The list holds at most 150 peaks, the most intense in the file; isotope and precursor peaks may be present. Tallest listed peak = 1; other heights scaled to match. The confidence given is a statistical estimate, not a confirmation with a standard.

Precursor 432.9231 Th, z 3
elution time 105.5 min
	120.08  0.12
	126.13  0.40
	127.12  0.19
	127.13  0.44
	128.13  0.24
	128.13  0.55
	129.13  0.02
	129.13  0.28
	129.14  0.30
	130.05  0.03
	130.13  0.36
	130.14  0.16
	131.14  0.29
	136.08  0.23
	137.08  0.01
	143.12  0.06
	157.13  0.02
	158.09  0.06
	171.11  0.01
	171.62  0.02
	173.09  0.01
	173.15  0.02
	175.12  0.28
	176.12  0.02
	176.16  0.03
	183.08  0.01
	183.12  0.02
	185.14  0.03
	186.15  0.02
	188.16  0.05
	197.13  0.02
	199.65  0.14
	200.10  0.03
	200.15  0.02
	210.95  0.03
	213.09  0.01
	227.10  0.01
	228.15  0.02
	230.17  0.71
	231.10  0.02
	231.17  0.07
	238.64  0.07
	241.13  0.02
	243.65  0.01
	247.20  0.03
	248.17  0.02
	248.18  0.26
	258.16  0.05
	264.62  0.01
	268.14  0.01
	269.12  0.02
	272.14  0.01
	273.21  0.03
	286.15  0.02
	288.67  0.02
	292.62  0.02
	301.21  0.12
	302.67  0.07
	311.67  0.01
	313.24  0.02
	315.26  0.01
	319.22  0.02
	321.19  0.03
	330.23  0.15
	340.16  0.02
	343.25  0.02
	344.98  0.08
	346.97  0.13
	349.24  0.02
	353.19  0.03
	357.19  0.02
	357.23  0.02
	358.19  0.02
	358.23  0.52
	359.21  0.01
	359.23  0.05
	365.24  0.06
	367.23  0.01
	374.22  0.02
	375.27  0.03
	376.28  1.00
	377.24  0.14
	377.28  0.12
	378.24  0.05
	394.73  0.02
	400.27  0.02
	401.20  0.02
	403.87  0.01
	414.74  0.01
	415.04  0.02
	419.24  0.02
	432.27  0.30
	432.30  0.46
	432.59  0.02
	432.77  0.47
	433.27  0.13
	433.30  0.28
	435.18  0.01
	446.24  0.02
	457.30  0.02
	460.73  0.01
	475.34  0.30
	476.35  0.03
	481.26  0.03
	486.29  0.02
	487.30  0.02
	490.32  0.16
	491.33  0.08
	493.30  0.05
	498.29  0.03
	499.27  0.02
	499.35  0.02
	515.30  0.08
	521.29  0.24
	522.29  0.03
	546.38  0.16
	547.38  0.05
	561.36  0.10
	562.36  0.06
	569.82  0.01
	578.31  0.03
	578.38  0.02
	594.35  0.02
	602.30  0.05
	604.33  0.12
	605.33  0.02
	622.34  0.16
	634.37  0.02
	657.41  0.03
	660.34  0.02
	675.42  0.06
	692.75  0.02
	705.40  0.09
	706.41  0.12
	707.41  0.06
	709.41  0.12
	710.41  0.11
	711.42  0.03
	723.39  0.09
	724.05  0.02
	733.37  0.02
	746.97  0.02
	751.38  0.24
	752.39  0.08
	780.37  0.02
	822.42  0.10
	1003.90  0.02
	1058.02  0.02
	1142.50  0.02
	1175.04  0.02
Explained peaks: y(1) +K[TMT6plex] at 376.28, y(2) +V at 475.34, y(3) +A at 546.38, y(4) +E at 675.42, b(1) +[TMT6plex]-Q at 358.23, b(2) +Y at 521.29, b(3) +T at 622.34, b(4) +E at 751.38, b(5) +A at 822.42, y(4)-H2O at 657.41, b(3)-H2O at 604.33, b(4)-H2O at 733.37, a(1) at 330.23, a(2) at 493.30, a(3) at 594.35, a(4) at 723.39, internal AV-CO at 143.12, internal AV at 171.11, internal TE-H2O at 213.09, internal TE at 231.10, Y immonium at 136.08, cleaved tag at 230.17, reporter ion at 126.13, reporter ion at 127.12, reporter ion at 127.13, reporter ion at 128.13, reporter ion at 128.13, reporter ion at 129.13, reporter ion at 129.13, reporter ion at 129.14, reporter ion at 130.13, reporter ion at 130.14, reporter ion at 131.14, Y immonium+i at 137.08, cleaved tag+i at 231.17, b(1)+i at 359.23, y(1)+i at 377.28, y(2)+i at 476.35, b(2)+i at 522.29, y(3)+i at 547.38, b(3)-H2O+i at 605.33, b(4)+i at 752.39
Interpretation: [TMT6plex]-QYTEAVK[TMT6plex], high
PTMs: a TMT 6/10/11-plex tag on the N-terminus and a TMT 6/10/11-plex tag on K7 | Error: -1.3 ppm | Matched intensity: 58% | Taxon: Homo sapiens | Measured neutral mass: 1295.747 Da | Order taken from the database: none

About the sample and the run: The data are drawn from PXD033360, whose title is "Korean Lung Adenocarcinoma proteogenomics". Biological source: Homo sapiens. Recorded for this sample: material: lung tissue; clinical group: never-smoker lung adenocarcinoma without EGFR or ALK alteration; extract: tryptic peptides, high-pH reversed-phase fraction, global proteome; fraction: 14. Proteolytic enzyme: trypsin. The instrument was Q Exactive, and the fragmentation method was HCD.